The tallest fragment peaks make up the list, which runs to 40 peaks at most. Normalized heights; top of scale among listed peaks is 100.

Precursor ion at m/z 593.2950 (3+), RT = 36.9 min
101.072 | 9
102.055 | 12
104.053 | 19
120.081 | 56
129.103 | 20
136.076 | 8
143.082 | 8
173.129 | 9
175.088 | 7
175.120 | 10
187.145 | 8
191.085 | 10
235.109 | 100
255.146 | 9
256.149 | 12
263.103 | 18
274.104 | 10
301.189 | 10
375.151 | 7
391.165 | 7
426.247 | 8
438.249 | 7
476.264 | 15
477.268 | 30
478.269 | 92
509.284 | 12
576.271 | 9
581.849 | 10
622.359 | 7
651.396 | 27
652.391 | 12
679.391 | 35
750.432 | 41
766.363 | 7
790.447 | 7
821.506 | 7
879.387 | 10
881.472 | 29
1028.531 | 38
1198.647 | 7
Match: DFTSEGIFMAGLAHGPK (near certain, 99%)
Chemical formula: C80H120N20O24S; Monoisotopic mass: 1776.8505 Da; Error: +7.1 ppm; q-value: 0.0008; Precursor neutral mass: 1776.863 Da; Stretches of unproven order: D1-F2, T3-E5, G6-I7, G11-L12, G15-K17
Ion assignments: immonium E 102.06, immonium M 104.05, immonium F 120.08, y1-H2O 129.10, a2 235.11, y5++ 255.15, b2 263.10, int. SEG 274.10, y3 301.19, int. TSEG 375.15, y4 438.25, y5 509.28, y7 679.39, y8 750.43, b8-H2O 879.39, y9 881.47, y10 1028.53, y12 1198.65

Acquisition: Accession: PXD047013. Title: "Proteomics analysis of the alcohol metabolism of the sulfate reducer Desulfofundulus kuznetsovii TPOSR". Organism of origin: Desulfofundulus sp. TPOSR. Experimental condition: strain: TPOSR (DSM 110707); genome: GCF_011393055.1; material: cells; treatment: lactate (20 mM) as electron donor; time: mid-exponential phase. Digestion of the proteins employed trypsin. These are HCD spectra acquired on Orbitrap Exploris 480.